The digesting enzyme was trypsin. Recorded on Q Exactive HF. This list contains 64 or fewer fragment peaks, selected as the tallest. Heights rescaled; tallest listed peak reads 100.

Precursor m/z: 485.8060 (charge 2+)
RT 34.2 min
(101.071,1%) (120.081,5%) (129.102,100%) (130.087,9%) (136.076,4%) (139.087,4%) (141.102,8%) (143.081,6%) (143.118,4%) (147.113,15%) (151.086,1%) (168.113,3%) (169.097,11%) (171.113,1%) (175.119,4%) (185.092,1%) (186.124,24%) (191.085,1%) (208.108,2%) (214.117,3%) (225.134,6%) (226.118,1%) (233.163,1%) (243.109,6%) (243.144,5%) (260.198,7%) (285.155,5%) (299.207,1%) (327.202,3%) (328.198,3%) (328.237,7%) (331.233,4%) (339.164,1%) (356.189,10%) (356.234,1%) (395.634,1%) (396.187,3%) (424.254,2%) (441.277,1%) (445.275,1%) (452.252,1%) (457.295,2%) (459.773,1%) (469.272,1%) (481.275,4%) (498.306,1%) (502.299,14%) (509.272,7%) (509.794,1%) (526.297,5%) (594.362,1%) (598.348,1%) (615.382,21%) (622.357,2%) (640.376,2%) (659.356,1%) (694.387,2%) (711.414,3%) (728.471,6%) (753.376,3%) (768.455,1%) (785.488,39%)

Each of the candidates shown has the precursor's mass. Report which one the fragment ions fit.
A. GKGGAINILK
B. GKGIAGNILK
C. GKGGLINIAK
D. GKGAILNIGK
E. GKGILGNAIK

Answer E: GKGILGNAIK. Matching b and y ions: 8 for A, 10 for B, 9 for C, 6 for D and 13 for E.

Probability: 99%
Ion assignments: 129.102: y1-H2O; 130.087: y1-NH3; 143.118: internal-GI-CO; 147.113: y1; 168.113: b2-H2O; 169.097: b2-NH3; 171.113: internal-GI; 186.124: b2; 225.134: b3-H2O; 226.118: b3-NH3; 243.109: internal-GNA; 243.144: b3; 260.198: y2; 285.155: internal-LGN; 299.207: internal-KGI; 331.233: y3; 445.275: y4; 457.295: y9^2+; 502.299: y5; 615.382: y6; 640.376: b7; 694.387: b8-NH3; 711.414: b8; 728.471: y7; 768.455: y8-NH3; 785.488: y8